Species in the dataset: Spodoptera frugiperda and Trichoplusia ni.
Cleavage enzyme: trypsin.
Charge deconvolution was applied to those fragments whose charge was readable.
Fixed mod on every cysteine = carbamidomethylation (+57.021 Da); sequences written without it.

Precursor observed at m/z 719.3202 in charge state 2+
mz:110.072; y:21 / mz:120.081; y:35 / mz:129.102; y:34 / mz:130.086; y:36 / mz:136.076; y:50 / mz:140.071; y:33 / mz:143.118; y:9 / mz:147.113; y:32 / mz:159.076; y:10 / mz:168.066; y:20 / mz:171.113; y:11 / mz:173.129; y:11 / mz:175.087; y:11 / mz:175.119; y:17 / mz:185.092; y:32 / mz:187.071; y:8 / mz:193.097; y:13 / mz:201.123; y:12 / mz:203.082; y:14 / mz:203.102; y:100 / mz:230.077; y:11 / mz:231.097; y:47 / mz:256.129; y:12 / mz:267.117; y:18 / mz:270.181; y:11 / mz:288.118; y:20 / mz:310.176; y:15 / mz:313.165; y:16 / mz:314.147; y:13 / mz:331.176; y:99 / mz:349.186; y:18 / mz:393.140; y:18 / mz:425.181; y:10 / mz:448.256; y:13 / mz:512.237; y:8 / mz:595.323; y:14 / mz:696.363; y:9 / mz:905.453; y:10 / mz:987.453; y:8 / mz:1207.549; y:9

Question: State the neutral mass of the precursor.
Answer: Using (m/z − 1.00728) × 2, the mass is 1436.626 Da.

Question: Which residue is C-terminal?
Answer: K (lysine).

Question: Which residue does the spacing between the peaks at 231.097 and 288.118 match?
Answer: gap=57.021; residue=glycine (G); residue mass=57.021

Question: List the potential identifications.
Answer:
1) TEGYDNYFVW[+15.9949]K - 90%

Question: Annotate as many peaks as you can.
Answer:
immonium F: 120.081
y(1)-H2O: 129.102
y(1)-NH3: 130.086
immonium Y: 136.076
y(1): 147.113
internal EG-CO: 159.076
internal EG: 187.071
a(2): 203.102
internal DN: 230.077
b(2): 231.097
b(3): 288.118
y(2)-H2O: 331.176
y(2): 349.186
internal YDN: 393.140
internal NYF: 425.181
y(3): 448.256
y(4): 595.323
y(7): 987.453
y(9): 1207.549

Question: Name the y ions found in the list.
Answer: y1, y2, y3, y4, y7 and y9.

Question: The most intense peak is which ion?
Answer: That's a(2) at m/z 203.102, in other words the first 2 residues (TE), charge 1+, minus CO.